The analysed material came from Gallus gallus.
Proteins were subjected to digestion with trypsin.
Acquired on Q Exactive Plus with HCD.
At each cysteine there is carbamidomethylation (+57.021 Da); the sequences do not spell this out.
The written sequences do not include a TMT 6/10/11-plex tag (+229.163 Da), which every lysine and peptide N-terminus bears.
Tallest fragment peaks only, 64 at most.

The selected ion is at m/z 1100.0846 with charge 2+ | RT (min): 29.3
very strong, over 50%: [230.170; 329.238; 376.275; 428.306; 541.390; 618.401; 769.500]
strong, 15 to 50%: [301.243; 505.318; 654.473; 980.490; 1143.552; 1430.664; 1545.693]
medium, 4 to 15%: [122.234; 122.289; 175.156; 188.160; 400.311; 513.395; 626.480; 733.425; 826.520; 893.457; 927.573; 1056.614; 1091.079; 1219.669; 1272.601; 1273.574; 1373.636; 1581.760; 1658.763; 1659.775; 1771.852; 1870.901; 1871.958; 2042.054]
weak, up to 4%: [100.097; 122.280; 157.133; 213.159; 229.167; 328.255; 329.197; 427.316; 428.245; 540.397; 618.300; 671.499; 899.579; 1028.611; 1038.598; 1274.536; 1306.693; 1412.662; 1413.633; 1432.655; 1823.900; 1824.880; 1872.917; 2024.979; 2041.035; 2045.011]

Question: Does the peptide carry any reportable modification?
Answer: The answer is no.

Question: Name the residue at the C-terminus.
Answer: K = lysine.

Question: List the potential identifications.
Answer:
#1 VVLLDGTEYSCDLEK (0.99)

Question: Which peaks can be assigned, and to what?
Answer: 376.28 y1+, 505.32 y2+, 618.40 y3+, 733.43 y4+, 893.46 y5+, 980.49 y6+, 1143.55 y7+, 1272.60 y8+, 1373.64 y9+, 1430.66 y10+, 1545.69 y11+, 1658.76 y12+, 1771.85 y13+, 329.24 b1+, 428.31 b2+, 541.39 b3+, 654.47 b4+, 769.50 b5+, 826.52 b6+, 927.57 b7+, 1056.61 b8+, 1219.67 b9+, 1306.69 b10+, 1581.76 b12+, 1823.90 b14+, 1412.66 y10-H2O+, 1413.63 y10-NH3+, 1038.60 b8-H2O+, 301.24 a1+, 400.31 a2+, 513.40 a3+, 626.48 a4+, 899.58 a7+, 1028.61 a8+, 1091.08 precursor-H2O++, 213.16 int(VL), 230.17 whole tag, 1659.78 y12+ M+1

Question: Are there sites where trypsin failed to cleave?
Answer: Zero missed sites.